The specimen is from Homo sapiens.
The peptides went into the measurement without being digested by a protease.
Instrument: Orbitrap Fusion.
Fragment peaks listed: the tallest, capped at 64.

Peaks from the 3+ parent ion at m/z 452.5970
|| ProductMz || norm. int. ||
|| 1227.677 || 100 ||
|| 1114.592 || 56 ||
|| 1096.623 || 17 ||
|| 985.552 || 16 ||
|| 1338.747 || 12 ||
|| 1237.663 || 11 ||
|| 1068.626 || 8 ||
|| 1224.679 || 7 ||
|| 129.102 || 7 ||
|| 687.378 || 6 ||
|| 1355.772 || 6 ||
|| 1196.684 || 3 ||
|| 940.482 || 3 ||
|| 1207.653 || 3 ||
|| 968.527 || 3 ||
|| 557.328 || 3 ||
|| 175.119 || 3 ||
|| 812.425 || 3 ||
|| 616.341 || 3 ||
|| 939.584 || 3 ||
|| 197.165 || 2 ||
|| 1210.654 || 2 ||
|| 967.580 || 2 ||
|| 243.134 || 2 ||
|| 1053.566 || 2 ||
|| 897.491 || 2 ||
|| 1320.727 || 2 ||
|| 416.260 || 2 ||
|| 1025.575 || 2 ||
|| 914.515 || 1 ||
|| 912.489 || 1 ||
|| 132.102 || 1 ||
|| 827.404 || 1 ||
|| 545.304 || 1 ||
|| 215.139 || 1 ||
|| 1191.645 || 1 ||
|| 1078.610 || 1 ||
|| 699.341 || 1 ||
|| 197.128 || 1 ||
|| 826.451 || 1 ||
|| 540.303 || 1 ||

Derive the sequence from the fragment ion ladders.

The 3+ precursor ion, m/z 452.5970, has neutral mass 1354.769 Da.

Take water plus a proton (19.018) as the start and read the y series from the C-terminus:
y1 175.119: +156.101 = R
y3 416.260: +241.141 = a gap consistent with L/I + Q
y4 545.304: +129.044 = E
y5 616.341: +71.037 = A
y6 687.378: +71.037 = A
y8 914.515: +227.137 = a gap consistent with A + R, or L/I + N, or Q + V
y9 985.552: +71.037 = A
y10 1114.592: +129.040 = E
y11 1227.677: +113.085 = L/I
From the last y ion to the whole peptide (MH+): 128.10 = K

Together the steps give KLEA[227.137 Da]AAE[241.141 Da]R, with each open stretch written as its mass. L = Leu or Ile.

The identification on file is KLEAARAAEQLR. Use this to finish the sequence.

The gap of 227.137 is AR, calculated 227.138.
The gap of 241.141 is QL, calculated 241.143.
Whole peptide: calculated 1354.768 Da, measured 1354.769.

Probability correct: 0.99
Ions assigned: y_1 (175.119), y_3 (416.260), y_4 (545.304), y_5 (616.341), y_6 (687.378), y_8 (914.515), y_9 (985.552), y_10 (1114.592), y_11 (1227.677), y_7-NH3 (826.451), y_8-NH3 (897.491), y_9-NH3 (968.527), y_11-NH3 (1210.654), precursor (1355.772), internal-LE-CO (215.139), internal-LE (243.134)